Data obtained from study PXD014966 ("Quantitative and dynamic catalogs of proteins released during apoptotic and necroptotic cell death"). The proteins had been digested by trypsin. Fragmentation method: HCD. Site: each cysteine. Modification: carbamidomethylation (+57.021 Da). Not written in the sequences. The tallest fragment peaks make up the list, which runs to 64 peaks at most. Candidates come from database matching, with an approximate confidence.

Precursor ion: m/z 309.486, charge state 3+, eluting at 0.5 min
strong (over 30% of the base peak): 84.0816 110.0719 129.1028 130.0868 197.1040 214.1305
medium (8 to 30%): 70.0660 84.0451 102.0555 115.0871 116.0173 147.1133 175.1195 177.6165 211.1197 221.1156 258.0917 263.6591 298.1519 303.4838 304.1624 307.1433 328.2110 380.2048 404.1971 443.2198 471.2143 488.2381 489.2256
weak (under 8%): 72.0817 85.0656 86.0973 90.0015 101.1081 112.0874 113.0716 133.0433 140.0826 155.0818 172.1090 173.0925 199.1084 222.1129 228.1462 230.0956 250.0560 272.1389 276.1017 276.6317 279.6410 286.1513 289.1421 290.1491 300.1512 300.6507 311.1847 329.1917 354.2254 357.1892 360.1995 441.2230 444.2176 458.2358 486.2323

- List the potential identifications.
  AREEHER
P(correct): 95%

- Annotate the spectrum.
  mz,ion
84.0451,Imm-E-H2O
102.0555,Imm-E
110.0719,Imm-H
112.0874,Imm-R-NH3
175.1195,y_1
211.1197,b_2-NH3
221.1156,y_3²⁺
228.1462,b_2
276.6317,y_4-H2O²⁺
286.1513,y_2-H2O
303.4838,parent-H2O³⁺
304.1624,y_2
329.1917,a_3
357.1892,b_3
441.2230,y_3
458.2358,a_4
486.2323,b_4

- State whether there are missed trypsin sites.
  Yes, 1; the enzyme did not cut after R2.

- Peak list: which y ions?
  y1, y2 and y3.